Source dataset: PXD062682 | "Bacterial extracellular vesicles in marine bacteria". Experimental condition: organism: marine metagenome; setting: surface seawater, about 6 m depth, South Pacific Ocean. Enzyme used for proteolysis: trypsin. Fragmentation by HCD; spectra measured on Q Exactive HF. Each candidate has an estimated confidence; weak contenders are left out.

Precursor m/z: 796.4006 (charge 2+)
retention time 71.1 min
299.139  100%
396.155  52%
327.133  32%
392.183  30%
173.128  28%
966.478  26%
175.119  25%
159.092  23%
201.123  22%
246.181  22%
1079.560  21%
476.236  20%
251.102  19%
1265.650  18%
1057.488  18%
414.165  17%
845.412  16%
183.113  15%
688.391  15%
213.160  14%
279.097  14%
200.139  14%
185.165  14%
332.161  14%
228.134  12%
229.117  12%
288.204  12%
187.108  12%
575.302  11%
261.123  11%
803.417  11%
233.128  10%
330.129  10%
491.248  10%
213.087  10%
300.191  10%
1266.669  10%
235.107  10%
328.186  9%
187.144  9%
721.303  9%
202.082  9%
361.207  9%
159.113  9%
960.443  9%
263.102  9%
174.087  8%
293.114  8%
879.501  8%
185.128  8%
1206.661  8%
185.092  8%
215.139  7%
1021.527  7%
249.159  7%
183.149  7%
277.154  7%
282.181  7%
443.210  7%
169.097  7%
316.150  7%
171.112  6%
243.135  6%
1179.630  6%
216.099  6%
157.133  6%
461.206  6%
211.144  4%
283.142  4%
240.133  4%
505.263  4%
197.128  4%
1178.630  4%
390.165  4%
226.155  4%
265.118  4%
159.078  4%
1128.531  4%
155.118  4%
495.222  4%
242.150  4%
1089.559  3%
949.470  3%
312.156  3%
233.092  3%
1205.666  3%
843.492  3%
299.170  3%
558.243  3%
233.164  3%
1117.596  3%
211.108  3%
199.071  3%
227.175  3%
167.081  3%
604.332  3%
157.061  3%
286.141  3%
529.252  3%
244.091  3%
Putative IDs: {"YYSVIYDLVDDVK": "99%"}
Error: +3.1 ppm | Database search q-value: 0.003 | Measured neutral mass: 1590.787 Da
Assignments:
246.181 → y2
282.181 → int(SVI-H2O)
299.139 → a2
300.191 → int(SVI)
327.133 → b2
328.186 → int(DLV)
330.129 → int(VDD)
361.207 → y3
392.183 → int(IYD)
396.155 → b3-H2O
414.165 → b3
443.210 → int(DLVD)
476.236 → y4
491.248 → int(VIYD)
495.222 → b4-H2O
505.263 → int(IYDL)
575.302 → y5
688.391 → y6
803.417 → y7
966.478 → y8
1079.560 → y9
1178.630 → y10
1265.650 → y11